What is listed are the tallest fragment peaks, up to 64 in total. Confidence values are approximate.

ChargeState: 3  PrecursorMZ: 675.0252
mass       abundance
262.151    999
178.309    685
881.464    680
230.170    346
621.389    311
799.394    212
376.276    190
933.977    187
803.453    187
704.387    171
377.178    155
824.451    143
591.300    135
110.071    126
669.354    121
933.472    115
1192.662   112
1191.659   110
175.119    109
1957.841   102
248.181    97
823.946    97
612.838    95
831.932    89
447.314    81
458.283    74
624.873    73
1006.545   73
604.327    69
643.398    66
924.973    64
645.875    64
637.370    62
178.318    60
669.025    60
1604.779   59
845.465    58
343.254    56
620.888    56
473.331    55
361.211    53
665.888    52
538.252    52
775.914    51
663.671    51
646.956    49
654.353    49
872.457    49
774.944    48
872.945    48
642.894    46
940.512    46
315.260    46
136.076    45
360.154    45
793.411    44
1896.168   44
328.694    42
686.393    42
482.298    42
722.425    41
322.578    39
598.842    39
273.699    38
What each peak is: y2 at 262.151, b13^2 at 881.464, tag ion at 230.170, y7 at 799.394, b5 at 803.453, b4 at 704.387, y3 at 377.178, b12^2 M+1 at 824.451, b3 at 591.300, H immonium at 110.071, prec-NH3^3 at 669.354, y1 at 175.119, b12^2 at 823.946, b8^2 at 612.838, y14^2 at 831.932, b8-NH3^2 at 604.327, b14^2 at 924.973, prec-H2O^3 at 669.025, b1 at 361.211, internal PPIDD at 538.252, b13-H2O^2 at 872.457, b13-NH3^2 at 872.945, b6 at 940.512, y3-NH3 at 360.154
Proposed sequence: [TMT6plex]-MTEIVHQRPPIDDSR
Est. probability: 99%
Lower-ranked matches: -
Mods: a TMT 6/10/11-plex tag on the N-terminus
Elemental formula: C83[13C]4H144N25[15N]O27S
Monoisotopic mass: 2022.0519 Da
Precursor mass error: +0.9 ppm
Intensity explained: 54%
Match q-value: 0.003
Residues whose order the peaks leave open: T2-E3, Q7-R8, P9-D12

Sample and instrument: Sample origin: Arabidopsis thaliana. Proteins were proteolysed with trypsin. The peptide ions were fragmented by HCD; the mass spectrometer was Orbitrap Fusion Lumos.